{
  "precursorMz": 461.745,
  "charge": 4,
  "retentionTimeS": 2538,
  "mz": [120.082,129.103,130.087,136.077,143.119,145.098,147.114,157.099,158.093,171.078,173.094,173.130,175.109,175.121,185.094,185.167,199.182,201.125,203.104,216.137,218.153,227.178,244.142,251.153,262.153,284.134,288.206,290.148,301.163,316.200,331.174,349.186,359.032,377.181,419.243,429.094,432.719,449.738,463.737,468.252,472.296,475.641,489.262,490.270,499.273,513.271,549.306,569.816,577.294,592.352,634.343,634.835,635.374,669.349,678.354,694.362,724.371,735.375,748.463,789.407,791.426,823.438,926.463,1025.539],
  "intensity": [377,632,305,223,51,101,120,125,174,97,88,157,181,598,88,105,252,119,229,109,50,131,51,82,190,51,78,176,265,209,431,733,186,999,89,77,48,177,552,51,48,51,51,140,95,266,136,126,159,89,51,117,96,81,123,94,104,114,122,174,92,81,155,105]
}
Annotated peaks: 158.093 y1-NH3, 175.109 a2, 175.121 y1, 185.094 b2-H2O, 203.104 b2, 244.142 y2-H2O, 262.153 y2, 377.181 y3, 463.737 b8^2, 490.270 y4, 513.271 b9^2, 569.816 b10^2, 577.294 y5, 634.343 b11^2, 669.349 b12-NH3^2, 789.407 b7, 926.463 b8, 1025.539 b9
Top hit: TTSKEELHVLESLS[+27.9949]SR (prob. 50%) / TTSKEELHVLESLSS[+27.9949]R (prob. 30%) / TTSKEELHVLES[+27.9949]LSSR (prob. 10%)
The doubt is over which residue is modified.
Protein: Protein SLX4IP (SLX4IP, Q5VYV7) | Protein positions: 353-368 | Organism: Homo sapiens | Neutral mass: 1842.951 Da

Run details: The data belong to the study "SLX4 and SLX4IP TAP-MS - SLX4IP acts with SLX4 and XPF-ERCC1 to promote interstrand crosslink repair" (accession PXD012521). organism=Homo sapiens. Enzyme: trypsin. The measurements used Q Exactive as the mass spectrometer and HCD for fragmentation.